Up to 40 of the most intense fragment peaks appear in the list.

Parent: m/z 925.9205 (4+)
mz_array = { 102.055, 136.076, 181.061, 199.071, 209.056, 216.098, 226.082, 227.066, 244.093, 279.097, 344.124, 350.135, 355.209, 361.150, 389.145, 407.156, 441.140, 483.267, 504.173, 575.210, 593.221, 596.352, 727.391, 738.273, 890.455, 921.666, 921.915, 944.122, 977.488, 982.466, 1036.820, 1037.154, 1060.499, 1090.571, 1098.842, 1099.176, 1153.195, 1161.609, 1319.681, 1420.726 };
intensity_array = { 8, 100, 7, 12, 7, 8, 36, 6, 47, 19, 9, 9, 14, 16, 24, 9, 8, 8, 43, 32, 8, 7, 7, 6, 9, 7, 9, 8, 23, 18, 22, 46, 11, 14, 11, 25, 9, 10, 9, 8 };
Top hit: ENYDAYDGFVITHGTDTM[Oxidation]AYTSAALSYMLQHAK
Confidence in the match: 0.99
PTMs: oxidation on M18 | Explained intensity: 91% | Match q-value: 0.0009 | From protein: L-asparaginase 1 (ansA, P26900) | Residues the ladder does not order: E1-N2, G8-Y20, S22-A23, H31-K33
Marked peaks: 102.055 a1; 136.076 immonium Y; 216.098 a2; 226.082 b2-H2O; 227.066 b2-NH3; 244.093 b2; 279.097 internal YD; 350.135 internal YDA; 355.209 y3; 389.145 b3-H2O; 407.156 b3; 483.267 y4; 504.173 b4-H2O; 575.210 b5-H2O; 593.221 b5; 596.352 y5; 727.391 y6; 738.273 b6-H2O; 890.455 y7; 921.666 precursor-NH3++++; 921.915 precursor-NH3++++ iso1; 944.122 y26+++; 977.488 y8; 982.466 y27+++; 1036.820 y28+++; 1037.154 y28+++ iso1; 1060.499 y29+++; 1090.571 y9; 1098.842 y30+++; 1099.176 y30+++ iso1; 1153.195 y31+++; 1161.609 y10; 1319.681 y12; 1420.726 y13

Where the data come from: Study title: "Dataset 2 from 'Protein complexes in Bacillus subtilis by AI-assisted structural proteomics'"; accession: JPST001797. Derived from Bacillus subtilis subsp. subtilis str. 168. Sample details: strain: 168; material: cell debris (insoluble fraction); treatment: in-cell crosslinking with DSSO; fraction: SCX 7, SEC 7. Peptides were produced with trypsin as the protease. The instrument was Q Exactive HF.